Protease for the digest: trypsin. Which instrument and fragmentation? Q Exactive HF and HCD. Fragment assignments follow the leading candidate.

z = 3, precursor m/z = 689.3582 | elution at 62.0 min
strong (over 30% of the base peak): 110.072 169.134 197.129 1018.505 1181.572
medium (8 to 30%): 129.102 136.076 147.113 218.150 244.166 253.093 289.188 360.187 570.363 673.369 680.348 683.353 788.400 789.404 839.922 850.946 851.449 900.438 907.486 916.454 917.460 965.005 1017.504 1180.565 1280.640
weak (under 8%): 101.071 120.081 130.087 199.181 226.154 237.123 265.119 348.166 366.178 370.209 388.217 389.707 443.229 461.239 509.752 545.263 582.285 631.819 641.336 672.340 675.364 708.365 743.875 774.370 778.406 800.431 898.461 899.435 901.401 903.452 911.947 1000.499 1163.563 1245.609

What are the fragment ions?
y(1)+	147.113
y(2)+	244.166
y(4)+	388.217
y(12)+	1245.609
y(14)++	743.875
y(15)++	800.431
y(16)++	850.946
y(17)++	907.486
y(18)++	965.005
b(2)+	253.093
b(3)+	366.178
b(6)+	708.365
b(15)++	839.922
b(17)++	911.947
y(1)-H2O+	129.102
y(1)-NH3+	130.087
y(2)-H2O+	226.154
y(4)-H2O+	370.209
b(3)-H2O+	348.166
prec-H2O+++	683.353
immonium Q	101.071
immonium H	110.072
y(16)++ isotope	851.449

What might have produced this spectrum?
{"HDITLQLTEAERVGDGSPK": "99%"}

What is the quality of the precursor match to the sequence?
The mass error is +4.2 ppm, as the calculated m/z is 689.3553.

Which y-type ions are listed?
y1, y2, y4, y12, y14, y15, y16, y17 and y18.

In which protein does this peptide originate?
Leucine zipper protein 1 (Luzp1, Q8R4U7), residues 850 to 868 (shared; other genes: 1).